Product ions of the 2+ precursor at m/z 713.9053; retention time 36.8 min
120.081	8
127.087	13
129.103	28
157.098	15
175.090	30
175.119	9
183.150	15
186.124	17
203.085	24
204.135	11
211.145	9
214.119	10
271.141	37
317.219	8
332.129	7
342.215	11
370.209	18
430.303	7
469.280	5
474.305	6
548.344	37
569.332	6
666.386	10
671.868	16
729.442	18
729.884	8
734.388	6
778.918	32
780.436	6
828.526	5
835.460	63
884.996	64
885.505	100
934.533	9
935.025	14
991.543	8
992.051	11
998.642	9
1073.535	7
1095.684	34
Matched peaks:
- 548.344: y11++
- 1095.684: y11
- 175.090: a2
- 129.103: y1-H2O
- 203.085: b2
- 186.124: y2-H2O
- 204.135: y2
- 317.219: y3
- 430.303: y4
- 332.129: b3
- 828.526: y8
Possible peptides:
  AMEPLGVEAVIIGK (firm)
Mods: none
Chemical formula: C64H111N15O19S
Theoretical neutral mass: 1425.7901 Da
Mass error: +4.1 ppm
Cleavages seen: 6 of 13
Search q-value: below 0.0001
Neutral mass: 1425.796 Da

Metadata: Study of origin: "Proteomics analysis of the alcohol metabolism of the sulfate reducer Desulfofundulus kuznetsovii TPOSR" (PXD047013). The sample was obtained from Desulfofundulus sp. TPOSR. Sample conditions: strain: TPOSR (DSM 110707); genome: GCF_011393055.1; material: cells; treatment: lactate (20 mM) as electron donor; time: mid-exponential phase. Digested with trypsin. MS instrument: Orbitrap Exploris 480 | fragmentation: HCD.